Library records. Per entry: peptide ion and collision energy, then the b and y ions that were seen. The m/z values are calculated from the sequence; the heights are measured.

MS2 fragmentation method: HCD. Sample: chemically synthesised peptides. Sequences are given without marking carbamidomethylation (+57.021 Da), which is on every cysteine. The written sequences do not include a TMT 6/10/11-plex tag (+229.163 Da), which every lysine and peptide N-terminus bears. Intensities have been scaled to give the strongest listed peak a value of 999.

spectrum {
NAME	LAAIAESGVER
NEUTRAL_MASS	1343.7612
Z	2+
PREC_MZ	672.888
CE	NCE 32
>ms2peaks
1002.521(999) y10|175.119(989) y1|343.254(959) b1|547.283(799) y5|485.328(689) b3|
598.413(639) b4|414.291(609) b2|798.492(589) b6|931.484(480) y9|669.450(470) b5|
747.363(430) y7|942.546(380) b8|860.447(320) y8|1170.657(310) b10|1041.614(210) b9|
885.524(150) b7|676.326(130) y6|460.251(80) y4|304.162(50) y2|403.230(30) y3
}

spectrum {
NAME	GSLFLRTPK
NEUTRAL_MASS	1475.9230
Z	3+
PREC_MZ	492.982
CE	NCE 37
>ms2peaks
473.328(999) y2|634.376(609) b4|376.276(410) y1|574.376(260) y3|452.284(240) b6(2+)|
237.168(190) y2(2+)|374.224(180) b2|747.460(140) b5|287.192(60) b1|502.808(50) b7(2+)|
595.877(40) y8(2+)|287.692(30) y3(2+)|365.742(30) y4(2+)|422.284(30) y5(2+)|552.361(30) y7(2+)|
495.819(20) y6(2+)|551.335(10) b8(2+)
}

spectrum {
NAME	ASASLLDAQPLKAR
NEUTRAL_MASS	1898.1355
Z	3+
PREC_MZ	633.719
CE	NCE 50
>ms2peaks
546.308(999) b4|459.276(480) b3|659.393(430) b5|388.239(370) b2|175.119(340) y1|
301.207(270) b1|887.504(250) b7|813.551(180) y5|1012.646(70) y7|246.156(60) y2|
772.477(60) b6|407.279(50) y5(2+)|603.414(40) y3|1127.673(40) y8|302.211(30) y3(2+)|
958.541(30) b8|1240.757(20) y9
}

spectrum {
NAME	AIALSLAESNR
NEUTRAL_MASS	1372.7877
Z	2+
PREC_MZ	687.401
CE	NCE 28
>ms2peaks
376.194(999) y3|301.207(989) b1|998.608(879) b8|1073.595(879) y10|960.511(869) y9|
414.291(779) b2|175.119(759) y1|485.328(559) b3|889.474(529) y8|598.413(490) b4|
776.390(480) y7|685.445(440) b5|1199.683(260) b10|869.566(240) b7|576.274(210) y5|
689.358(200) y6|798.529(170) b6|505.237(140) y4
}

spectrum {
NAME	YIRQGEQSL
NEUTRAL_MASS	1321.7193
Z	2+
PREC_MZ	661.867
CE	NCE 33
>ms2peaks
488.774(999) b6(2+)|552.804(729) b7(2+)|596.320(729) b8(2+)|219.134(539) y2|393.234(460) b1|
506.318(310) b2|132.102(230) y1|395.742(170) b4(2+)|930.500(140) y8|347.193(100) y3|
817.416(100) y7|424.253(80) b5(2+)|976.541(70) b6|1104.600(50) b7|847.499(20) b5
}

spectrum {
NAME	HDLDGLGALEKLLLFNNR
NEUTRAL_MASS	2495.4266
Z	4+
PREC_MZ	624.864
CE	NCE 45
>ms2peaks
482.256(999) b2|767.389(719) b5|384.198(430) b5(2+)|710.367(400) b4|367.229(330) b1|
663.357(320) y5|241.632(290) b2(2+)|355.687(280) b4(2+)|550.273(210) y4|808.988(170) y12(2+)|
175.119(160) y1|776.441(160) y6|184.118(150) b1(2+)|595.340(120) b3|688.417(110) y9(2+)|
889.525(110) y7|469.251(100) b7(2+)|744.959(90) y10(2+)|937.494(90) b7|298.174(80) b3(2+)|
403.205(80) y3|623.895(80) y8(2+)|289.162(50) y2|1008.531(50) b8|440.740(40) b6(2+)|
780.477(40) y11(2+)|880.473(40) b6|894.041(20) y14(2+)|804.461(10) b11(2+)|1246.783(10) y8
}

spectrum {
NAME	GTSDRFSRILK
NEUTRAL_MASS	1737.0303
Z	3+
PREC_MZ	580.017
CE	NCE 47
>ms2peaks
376.276(999) y1|590.298(818) b4|489.360(659) y2|602.444(340) y3|574.877(250) y7(2+)|
388.239(227) b2|287.192(204) b1|475.271(182) b3|373.703(159) b5(2+)|496.826(114) y6(2+)|
423.292(68) y5(2+)|980.500(68) b7
}

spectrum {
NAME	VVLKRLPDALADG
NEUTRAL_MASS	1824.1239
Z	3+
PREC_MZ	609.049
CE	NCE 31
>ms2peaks
191.066(999) y2|782.521(999) b10(2+)|818.040(666) b11(2+)|690.461(500) b8(2+)|725.979(500) b9(2+)|
262.103(333) y3|329.239(333) b1|428.307(333) b2|527.879(333) b5(2+)|658.304(167) y7|
748.954(167) y12(2+)
}

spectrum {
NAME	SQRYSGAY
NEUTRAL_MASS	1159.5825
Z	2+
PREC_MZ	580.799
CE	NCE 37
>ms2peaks
182.081(999) y1|490.262(585) b7(2+)|454.743(402) b6(2+)|253.118(317) y2|445.261(280) b2|
317.202(231) b1|844.395(207) y7|426.232(158) b5(2+)|382.716(110) b4(2+)|908.479(110) b6|
716.336(97) y6|979.516(85) b7|601.362(73) b3|310.140(61) y3|397.172(37) y4|
560.235(24) y5|851.457(24) b5
}

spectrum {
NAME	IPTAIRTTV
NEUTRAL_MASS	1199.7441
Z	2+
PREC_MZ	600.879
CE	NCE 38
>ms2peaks
343.254(999) b1|858.504(849) y8|612.392(210) b4|441.292(130) b6(2+)|725.476(70) b5|
219.134(60) y2|542.340(60) b8(2+)|541.355(50) b3|761.452(50) y7|429.756(30) y8(2+)|
476.283(30) y4|491.816(30) b7(2+)|660.404(30) y6|589.367(20) y5|118.086(10) y1|
320.182(10) y3|440.307(10) b2
}

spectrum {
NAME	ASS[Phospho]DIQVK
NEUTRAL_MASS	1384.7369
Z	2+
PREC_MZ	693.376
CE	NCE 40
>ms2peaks
376.276(999) y1|301.207(659) b1|475.344(490) y2|716.487(480) y4|603.403(350) y3|
388.239(270) b2|670.265(130) b4|911.407(20) b6|1010.476(20) b7
}